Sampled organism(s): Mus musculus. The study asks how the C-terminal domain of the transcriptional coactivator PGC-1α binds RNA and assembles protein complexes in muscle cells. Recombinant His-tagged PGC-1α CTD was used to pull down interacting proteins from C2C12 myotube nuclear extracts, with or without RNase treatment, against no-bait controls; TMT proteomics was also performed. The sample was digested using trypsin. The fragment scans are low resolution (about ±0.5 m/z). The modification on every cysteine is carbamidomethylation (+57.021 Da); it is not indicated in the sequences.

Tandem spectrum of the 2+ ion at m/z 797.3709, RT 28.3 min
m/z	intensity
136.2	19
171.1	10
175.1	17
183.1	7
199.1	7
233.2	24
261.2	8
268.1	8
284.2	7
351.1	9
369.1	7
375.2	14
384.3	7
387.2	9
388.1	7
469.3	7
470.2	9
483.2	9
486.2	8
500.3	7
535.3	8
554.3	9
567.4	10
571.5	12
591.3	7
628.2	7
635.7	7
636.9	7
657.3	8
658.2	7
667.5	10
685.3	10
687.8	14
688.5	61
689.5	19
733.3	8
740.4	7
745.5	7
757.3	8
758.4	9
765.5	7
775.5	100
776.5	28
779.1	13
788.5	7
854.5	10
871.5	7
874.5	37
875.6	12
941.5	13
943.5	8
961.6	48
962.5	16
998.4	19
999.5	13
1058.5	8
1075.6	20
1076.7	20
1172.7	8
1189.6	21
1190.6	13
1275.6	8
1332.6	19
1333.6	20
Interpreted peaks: [(175.1, "y1"), (375.2, "y3"), (591.3, "y5"), (688.5, "y6"), (775.5, "y7"), (874.5, "y8"), (961.6, "y9"), (1075.6, "y10"), (1189.6, "y11"), (733.3, "y14 2+"), (486.2, "y4-H2O"), (757.3, "y7-H2O"), (758.4, "y7-NH3"), (943.5, "y9-H2O"), (1058.5, "y10-NH3"), (1172.7, "y11-NH3"), (636.9, "y12-H2O 2+"), (199.1, "b2-H2O"), (387.2, "b4-H2O"), (788.5, "precursor-H2O 2+"), (776.5, "y7 isotope"), (875.6, "y8 isotope"), (962.5, "y9 isotope"), (1190.6, "y11 isotope")]
Proposed peptides:
1) ESSTNNSVSPSESLR: confident, 99%
Elemental formula: C62H104N20O29; Calculated monoisotopic mass: 1592.7278 Da; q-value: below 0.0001; Protein match: Transducin-like enhancer protein 3 (Tle3, Q08122); Residues: 195-209; Protein's organism: Mus musculus; Precursor neutral mass: 1592.727 Da; Order not fixed by the main ion series: S2-T4, S11-E12, S13-L14